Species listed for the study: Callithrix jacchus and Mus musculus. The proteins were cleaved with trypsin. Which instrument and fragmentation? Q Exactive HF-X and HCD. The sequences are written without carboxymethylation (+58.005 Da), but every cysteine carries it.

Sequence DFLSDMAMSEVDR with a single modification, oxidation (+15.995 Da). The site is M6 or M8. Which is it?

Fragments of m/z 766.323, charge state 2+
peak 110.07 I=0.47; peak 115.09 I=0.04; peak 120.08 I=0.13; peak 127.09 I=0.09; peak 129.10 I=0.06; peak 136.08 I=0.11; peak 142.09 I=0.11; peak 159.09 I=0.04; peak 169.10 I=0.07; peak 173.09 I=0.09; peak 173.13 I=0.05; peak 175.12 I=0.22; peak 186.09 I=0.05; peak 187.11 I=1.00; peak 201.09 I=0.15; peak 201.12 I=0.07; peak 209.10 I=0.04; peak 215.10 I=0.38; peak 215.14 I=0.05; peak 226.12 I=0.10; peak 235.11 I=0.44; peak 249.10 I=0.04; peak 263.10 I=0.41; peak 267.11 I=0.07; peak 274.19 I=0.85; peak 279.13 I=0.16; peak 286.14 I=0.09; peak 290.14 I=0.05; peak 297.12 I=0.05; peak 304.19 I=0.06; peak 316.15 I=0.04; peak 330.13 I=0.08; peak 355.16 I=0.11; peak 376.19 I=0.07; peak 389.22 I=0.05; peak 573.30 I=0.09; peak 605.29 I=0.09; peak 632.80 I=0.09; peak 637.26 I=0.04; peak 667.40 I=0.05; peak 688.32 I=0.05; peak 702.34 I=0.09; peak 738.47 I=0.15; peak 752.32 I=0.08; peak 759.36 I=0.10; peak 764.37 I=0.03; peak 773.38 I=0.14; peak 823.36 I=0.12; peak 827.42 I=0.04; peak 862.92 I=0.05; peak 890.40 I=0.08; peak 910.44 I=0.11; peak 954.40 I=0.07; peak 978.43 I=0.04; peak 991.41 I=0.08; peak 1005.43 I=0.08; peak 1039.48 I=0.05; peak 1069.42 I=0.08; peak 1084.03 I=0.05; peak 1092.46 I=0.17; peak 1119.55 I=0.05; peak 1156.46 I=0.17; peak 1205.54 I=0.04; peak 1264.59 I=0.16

Take y6+ at 752.32 and y7+ at 823.36: this evidence fits M8 and not M6. Localized to M8: DFLSDMAM(ox)SEVDR.

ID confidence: very strong
Peaks accounted for: 120.08 -> immonium F, 175.12 -> y1+, 235.11 -> a2+, 263.10 -> b2+, 290.14 -> y2+, 316.15 -> LSD internal, 376.19 -> b3+, 389.22 -> y3+, 605.29 -> y5+, 688.32 -> y6-CH4SO+, 752.32 -> y6+, 759.36 -> y7-CH4SO+, 823.36 -> y7+, 890.40 -> y8-CH4SO+, 954.40 -> y8+, 1005.43 -> y9-CH4SO+, 1069.42 -> y9+, 1092.46 -> y10-CH4SO+, 1156.46 -> y10+, 1205.54 -> y11-CH4SO+